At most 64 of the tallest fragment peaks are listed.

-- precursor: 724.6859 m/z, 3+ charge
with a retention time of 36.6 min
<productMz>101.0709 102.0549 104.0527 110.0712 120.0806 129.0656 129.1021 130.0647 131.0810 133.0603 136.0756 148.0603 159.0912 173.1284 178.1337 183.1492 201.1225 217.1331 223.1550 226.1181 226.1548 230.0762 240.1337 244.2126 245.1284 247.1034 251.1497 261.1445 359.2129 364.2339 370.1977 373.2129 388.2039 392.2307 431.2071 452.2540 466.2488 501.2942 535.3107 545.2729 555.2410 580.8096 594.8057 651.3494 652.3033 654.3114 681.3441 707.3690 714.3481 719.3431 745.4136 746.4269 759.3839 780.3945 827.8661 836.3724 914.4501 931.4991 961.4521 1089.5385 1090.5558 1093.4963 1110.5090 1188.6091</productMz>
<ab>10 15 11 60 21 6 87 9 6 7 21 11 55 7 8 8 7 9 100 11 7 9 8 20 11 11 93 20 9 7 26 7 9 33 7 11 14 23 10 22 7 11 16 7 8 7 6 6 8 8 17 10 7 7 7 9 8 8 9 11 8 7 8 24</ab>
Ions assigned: 133.0603 y1 +N | 247.1034 y2 +N | 245.1284 y4++ +NK | 652.3033 y5 +Y | 780.3945 y6 +K | 1110.5090 y9 +NSE | 836.3724 y13++ | 961.4521 y15++ +HL | 251.1497 b2 +HI | 388.2039 b3 +H | 501.2942 b4 +L | 745.4136 b6 +PF | 373.2129 b6++ | 931.4991 b7 +W | 466.2488 b7++ | 230.0762 y2-NH3 | 1093.4963 y9-NH3 | 827.8661 y13-NH3++ | 370.1977 b3-H2O | 223.1550 a2 | 364.2339 internal-IHL | 431.2071 internal-PFW | 102.0549 Imm-E | 104.0527 Imm-M | 110.0712 Imm-H | 120.0806 Imm-F | 136.0756 Imm-Y | 159.0912 Imm-W
Sequence: HIHLPFWMNSEKYNKNN (confidence 0.99)
Mods: none
Calculated monoisotopic mass: 2171.0371 Da
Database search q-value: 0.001
Taxon: Diaphorina citri
Observed mass: 2171.036 Da
Order taken from the database: H1-I2, P5-F6, N9-E11, N14-K15

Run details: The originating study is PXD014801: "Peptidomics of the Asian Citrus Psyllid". Material from Diaphorina citri was analysed. Proteolytic digestion was not part of the sample preparation. Measured on Orbitrap Fusion Lumos.